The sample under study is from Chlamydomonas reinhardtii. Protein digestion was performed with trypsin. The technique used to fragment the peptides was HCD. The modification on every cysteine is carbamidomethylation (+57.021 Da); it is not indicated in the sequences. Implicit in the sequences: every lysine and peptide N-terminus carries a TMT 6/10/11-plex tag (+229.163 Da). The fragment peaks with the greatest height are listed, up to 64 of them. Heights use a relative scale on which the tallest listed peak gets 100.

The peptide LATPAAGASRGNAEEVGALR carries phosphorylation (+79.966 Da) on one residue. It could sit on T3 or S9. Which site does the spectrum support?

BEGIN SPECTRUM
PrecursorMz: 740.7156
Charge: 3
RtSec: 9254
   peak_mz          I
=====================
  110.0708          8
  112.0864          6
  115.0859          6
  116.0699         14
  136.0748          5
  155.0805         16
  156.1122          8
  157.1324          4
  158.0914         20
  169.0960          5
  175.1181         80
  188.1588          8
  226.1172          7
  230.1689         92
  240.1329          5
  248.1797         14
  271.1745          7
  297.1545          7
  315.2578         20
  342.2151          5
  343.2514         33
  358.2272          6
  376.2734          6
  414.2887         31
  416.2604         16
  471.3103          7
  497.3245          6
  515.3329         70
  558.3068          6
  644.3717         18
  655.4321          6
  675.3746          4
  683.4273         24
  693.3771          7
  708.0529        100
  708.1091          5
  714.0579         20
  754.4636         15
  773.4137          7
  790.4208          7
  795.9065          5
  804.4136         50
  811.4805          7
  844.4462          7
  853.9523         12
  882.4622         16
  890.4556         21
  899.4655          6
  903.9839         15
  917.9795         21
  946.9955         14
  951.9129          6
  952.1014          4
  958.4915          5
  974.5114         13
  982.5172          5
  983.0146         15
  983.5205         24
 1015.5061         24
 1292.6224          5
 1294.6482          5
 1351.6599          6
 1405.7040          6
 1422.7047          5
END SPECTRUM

It is S9, and not T3, that fits b5 at 683.4273, b6 at 754.4636 and b7 at 811.4805. The site is S9: LATPAAGAS[+79.9663]RGNAEEVGALR.

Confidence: fairly confident
Interpreted peaks: 175.1181 y1, 416.2604 y4, 644.3717 y6, 773.4137 y7, 844.4462 y8, 958.4915 y9, 1015.5061 y10, 343.2514 b1, 414.2887 b2, 515.3329 b3, 683.4273 b5, 754.4636 b6, 811.4805 b7, 158.0914 y1-NH3, 271.1745 y2-NH3, 342.2151 y3-NH3, 890.4556 y19-H3PO4(2+), 497.3245 b3-H2O, 675.3746 b13-H3PO4(2+), 804.4136 b15-H3PO4(2+), 853.9523 b16-H3PO4(2+), 882.4622 b17-H3PO4(2+), 917.9795 b18-H3PO4(2+), 974.5114 b19-H3PO4(2+), 315.2578 a1, 655.4321 a5, 708.0529 precursor-H3PO4(3+), 169.0960 PA internal, 240.1329 PAA internal, 297.1545 PAAG internal, 112.0864 imm. R-NH3, 230.1689 intact tag